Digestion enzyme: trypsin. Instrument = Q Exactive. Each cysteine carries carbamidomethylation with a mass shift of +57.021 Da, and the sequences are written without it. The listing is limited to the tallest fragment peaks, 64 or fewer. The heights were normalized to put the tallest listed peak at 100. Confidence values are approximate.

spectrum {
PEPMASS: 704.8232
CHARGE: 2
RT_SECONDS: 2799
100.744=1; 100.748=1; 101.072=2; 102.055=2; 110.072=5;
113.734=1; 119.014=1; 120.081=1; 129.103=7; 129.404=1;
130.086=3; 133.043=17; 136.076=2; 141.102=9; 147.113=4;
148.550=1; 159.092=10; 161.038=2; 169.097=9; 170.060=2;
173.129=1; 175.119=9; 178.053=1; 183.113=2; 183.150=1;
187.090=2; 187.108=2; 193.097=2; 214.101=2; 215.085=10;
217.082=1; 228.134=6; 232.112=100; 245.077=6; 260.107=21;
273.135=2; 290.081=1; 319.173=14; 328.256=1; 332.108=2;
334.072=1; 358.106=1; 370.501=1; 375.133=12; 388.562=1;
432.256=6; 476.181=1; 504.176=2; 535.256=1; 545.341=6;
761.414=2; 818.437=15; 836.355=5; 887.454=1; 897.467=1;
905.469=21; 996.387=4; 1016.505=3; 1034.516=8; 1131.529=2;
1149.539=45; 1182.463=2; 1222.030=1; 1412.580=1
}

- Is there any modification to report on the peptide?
  No.

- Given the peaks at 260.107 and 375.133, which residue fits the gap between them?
  The interval measures 115.026 and matches aspartate (D), residue mass 115.027.

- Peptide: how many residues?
  A total of 13 residues.

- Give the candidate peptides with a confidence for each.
  CVDESGSELIGSR
Est. probability: 99%
Other contenders: none

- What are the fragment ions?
  y1 +R	175.119
y3 +GS	319.173
y4 +I	432.256
y5 +L	545.341
y7 +SE	761.414
y8 +G	818.437
y9 +S	905.469
y10 +E	1034.516
y11 +D	1149.539
b2 +CV	260.107
b3 +D	375.133
b4 +E	504.176
y9-H2O	887.454
y10-H2O	1016.505
y11-H2O	1131.529
a1	133.043
a2	232.112
a4	476.181
int. ES	217.082
int. DE	245.077
int. DES	332.108
E immonium	102.055

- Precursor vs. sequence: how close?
  The calculated m/z is 704.8223, so the error is +1.3 ppm.

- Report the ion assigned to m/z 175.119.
  Peak m/z 175.119 -> y1: the last residue (R), charge 1+.

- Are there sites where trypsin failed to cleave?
  None were missed.